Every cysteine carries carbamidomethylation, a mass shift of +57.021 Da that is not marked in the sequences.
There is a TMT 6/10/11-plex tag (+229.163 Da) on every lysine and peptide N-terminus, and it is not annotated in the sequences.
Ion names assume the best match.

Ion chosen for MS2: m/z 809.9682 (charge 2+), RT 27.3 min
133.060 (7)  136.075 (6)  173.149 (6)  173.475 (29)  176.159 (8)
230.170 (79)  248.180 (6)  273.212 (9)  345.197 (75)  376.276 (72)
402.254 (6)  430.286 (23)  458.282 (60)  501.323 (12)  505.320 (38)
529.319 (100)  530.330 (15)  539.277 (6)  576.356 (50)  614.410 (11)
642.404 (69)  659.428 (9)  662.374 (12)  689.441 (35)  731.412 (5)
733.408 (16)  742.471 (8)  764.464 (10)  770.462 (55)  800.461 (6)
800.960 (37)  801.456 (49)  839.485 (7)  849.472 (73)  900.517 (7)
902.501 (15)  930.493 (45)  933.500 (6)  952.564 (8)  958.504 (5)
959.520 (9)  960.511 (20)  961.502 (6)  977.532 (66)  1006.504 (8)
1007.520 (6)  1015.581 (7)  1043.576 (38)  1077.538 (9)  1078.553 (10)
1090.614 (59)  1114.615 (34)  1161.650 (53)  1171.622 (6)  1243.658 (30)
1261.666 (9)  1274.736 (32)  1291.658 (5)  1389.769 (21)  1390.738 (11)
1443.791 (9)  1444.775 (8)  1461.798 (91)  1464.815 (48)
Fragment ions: 376.276 (y1 +K), 505.320 (y2 +E), 576.356 (y3 +A), 689.441 (y4 +L), 849.472 (y5 +C), 977.532 (y6 +Q), 1090.614 (y7 +L), 1161.650 (y8 +A), 1274.736 (y9 +L), 345.197 (b1 +D), 458.282 (b2 +L), 529.319 (b3 +A), 642.404 (b4 +L), 770.462 (b5 +Q), 930.493 (b6 +C), 1043.576 (b7 +L), 1114.615 (b8 +A), 1243.658 (b9 +E), 959.520 (y6-H2O), 960.511 (y6-NH3), 430.286 (a2), 501.323 (a3), 614.410 (a4), 742.471 (a5), 902.501 (a6), 1015.581 (a7), 800.960 (parent-H2O++), 801.456 (parent-NH3++), 230.170 (intact tag)
Putative IDs:
1. DLALQCLAEK - 0.99
Elemental formula: C65[13C]8H125N15[15N]2O21S
Monoisotopic mass: 1617.9166 Da
Precursor error: +3.3 ppm
Explained intensity: 74%
Backbone bonds with an ion: 9 of 9
Observed mass: 1617.922 Da
Residues the ladder does not order: none

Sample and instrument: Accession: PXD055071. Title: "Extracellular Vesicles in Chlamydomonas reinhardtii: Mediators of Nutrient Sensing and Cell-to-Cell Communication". Species sampled: Chlamydomonas reinhardtii. Proteins were proteolysed with trypsin. Tandem mass spectra were obtained on Orbitrap Fusion by means of HCD fragmentation.